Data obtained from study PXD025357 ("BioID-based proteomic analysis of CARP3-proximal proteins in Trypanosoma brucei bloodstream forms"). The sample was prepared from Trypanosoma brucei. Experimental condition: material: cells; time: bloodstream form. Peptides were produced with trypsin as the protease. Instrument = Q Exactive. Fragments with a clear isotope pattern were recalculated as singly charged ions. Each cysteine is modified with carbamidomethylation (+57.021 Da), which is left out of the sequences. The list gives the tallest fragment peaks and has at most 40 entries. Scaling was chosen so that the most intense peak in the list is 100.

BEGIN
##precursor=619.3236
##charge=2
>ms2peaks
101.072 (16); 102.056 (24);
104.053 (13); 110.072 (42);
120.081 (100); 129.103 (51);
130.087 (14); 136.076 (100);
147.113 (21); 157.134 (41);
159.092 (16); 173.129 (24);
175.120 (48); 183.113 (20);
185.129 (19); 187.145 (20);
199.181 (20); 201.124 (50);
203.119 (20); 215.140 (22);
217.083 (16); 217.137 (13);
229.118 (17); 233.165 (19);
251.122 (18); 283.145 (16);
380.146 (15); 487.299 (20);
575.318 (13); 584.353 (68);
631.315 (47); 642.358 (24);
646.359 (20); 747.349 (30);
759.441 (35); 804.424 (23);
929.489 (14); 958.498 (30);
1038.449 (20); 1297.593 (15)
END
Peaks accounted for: {"y1+ +R": 175.12, "y5+": 575.32, "y6+ +A": 646.36, "y7+ +L": 759.44, "b2+ +SE": 217.08, "b3+ +Y": 380.15, "Imm-E": 102.06, "Imm-Y": 136.08}
Rank 1: SEYVLAASLER
Match confidence: firm, 99%
Molecular formula: C54H88N14O19; Cleavages seen: 6 of 10; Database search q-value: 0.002; Neutral mass: 1236.633 Da; Order not fixed by the main ion series: S1-E2, A7-E10